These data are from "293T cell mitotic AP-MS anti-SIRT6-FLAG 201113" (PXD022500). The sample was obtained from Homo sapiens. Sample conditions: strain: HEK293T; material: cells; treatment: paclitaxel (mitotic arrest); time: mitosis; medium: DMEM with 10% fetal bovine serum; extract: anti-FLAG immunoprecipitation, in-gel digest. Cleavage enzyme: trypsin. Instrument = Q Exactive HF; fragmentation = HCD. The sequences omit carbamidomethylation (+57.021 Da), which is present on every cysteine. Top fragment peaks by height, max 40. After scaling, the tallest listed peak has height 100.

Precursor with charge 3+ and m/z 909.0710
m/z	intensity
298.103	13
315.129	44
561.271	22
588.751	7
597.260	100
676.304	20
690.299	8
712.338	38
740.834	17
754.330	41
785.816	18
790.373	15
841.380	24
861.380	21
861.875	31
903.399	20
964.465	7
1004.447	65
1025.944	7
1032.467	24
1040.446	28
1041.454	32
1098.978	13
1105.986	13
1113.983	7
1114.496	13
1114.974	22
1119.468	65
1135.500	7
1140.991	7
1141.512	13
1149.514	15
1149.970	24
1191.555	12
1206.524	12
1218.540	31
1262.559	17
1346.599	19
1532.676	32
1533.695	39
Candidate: GQELAFPLSPDWQVDYESYTWR with a potassium ion in place of a proton (+37.956 Da); the site is not settled [high]
Source protein: Elongation factor 1-gamma (EEF1G, P26641)
Position in protein: 379-400
Organism: Homo sapiens
Observed mass: 2724.191 Da
Assigned peaks: 298.10 b3-NH3, 315.13 b3, 712.34 y5, 841.38 y6, 903.40 precursor-NH3³⁺, 1004.45 y7, 1040.45 y16²⁺, 1113.98 y17²⁺, 1119.47 y8, 1140.99 y18-NH3²⁺, 1218.54 y9, 1346.60 y10, 1532.68 y11